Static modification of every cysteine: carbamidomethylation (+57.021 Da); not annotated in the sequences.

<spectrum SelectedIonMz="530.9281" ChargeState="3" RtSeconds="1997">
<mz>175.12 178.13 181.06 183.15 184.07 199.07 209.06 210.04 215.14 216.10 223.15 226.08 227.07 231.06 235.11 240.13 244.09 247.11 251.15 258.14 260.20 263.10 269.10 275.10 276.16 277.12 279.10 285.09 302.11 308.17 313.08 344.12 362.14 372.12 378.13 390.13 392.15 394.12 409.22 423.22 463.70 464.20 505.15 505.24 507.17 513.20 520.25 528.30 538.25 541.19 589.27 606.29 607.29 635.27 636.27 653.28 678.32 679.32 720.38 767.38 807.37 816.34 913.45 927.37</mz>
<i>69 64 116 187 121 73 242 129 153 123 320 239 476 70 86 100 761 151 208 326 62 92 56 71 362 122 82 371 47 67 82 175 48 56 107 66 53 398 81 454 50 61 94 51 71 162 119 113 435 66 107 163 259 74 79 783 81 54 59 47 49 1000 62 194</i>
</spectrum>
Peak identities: {"223.15": "a2+", "607.29": "b6+", "251.15": "b2+", "520.25": "b5+", "528.30": "y4+", "589.27": "b6-H2O+", "678.32": "b7+", "308.17": "b3+", "260.20": "y2+", "913.45": "y7+", "807.37": "b8+", "767.38": "y6-NH3+"}
Proposed sequence: HIGPDSAEQQHMLK [good, 90%]
Modifications: none; Chemical formula: C67H107N21O22S; Calculated mass: 1589.7620 Da; Error: +0.3 ppm; Share of listed intensity explained: 13%; Backbone bonds with an ion: 8 of 13; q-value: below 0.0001; Organism: Cupriavidus metallidurans
Probably co-isolated: DQYDDFEK, 2+, precursor 530.22. Ions: b2+ 244.09, y2+ 276.16, y3+ 423.22, y4+ 538.25, y5+ 653.28, y6+ 816.34

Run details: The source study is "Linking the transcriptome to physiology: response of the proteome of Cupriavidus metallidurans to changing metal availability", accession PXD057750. The sample was sourced from Cupriavidus metallidurans CH34. Recorded for this sample: medium: Tris-buffered mineral salt medium with sodium gluconate. Proteolytic enzyme: trypsin. Fragmentation by HCD; spectra measured on Orbitrap Exploris 480.